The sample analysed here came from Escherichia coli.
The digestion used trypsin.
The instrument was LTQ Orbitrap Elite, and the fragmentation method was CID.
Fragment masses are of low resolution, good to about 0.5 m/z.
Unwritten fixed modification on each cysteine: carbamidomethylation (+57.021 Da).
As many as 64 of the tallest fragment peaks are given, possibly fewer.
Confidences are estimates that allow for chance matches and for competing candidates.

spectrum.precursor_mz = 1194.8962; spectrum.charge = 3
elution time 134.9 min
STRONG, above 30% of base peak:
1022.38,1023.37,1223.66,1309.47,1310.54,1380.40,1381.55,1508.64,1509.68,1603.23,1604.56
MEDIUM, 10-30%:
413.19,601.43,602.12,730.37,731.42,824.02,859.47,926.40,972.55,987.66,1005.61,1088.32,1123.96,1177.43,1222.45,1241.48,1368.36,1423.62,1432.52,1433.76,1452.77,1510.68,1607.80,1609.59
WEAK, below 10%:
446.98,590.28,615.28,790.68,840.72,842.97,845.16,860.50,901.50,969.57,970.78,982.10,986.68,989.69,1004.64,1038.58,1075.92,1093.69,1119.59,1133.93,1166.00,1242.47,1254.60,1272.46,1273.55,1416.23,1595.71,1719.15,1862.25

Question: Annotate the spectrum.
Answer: [(1508.64, "y13"), (1309.47, "y10"), (1022.38, "y7"), (1509.68, "y13 iso1"), (1310.54, "y10 iso1"), (1603.23, "y28^2"), (1380.40, "y11"), (1023.37, "y7 iso1"), (730.37, "y5"), (1607.80, "y14"), (859.47, "y6"), (601.43, "y4"), (1432.52, "b13"), (1452.77, "y25-H2O^2"), (1222.45, "y9"), (1004.64, "b9"), (1719.15, "b30^2"), (1075.92, "y18^2"), (590.28, "b5"), (860.50, "y6 iso1")]

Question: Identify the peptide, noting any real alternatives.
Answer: TLYPDAETIKNGEWQNDVGAASSIYEEYYQK, probability 99%

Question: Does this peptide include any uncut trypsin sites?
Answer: Total missed: 1 (after K10).

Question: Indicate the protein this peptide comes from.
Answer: Spermidine/putrescine-binding periplasmic protein (potD, P0AFK9), residues 313 to 343.

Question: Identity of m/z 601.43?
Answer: At m/z 601.43: y4, corresponding to the last 4 residues (YYQK), charge 1+.

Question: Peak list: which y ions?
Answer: y4, y5, y6, y7, y9, y10, y11, y13, y14, y18 and y28.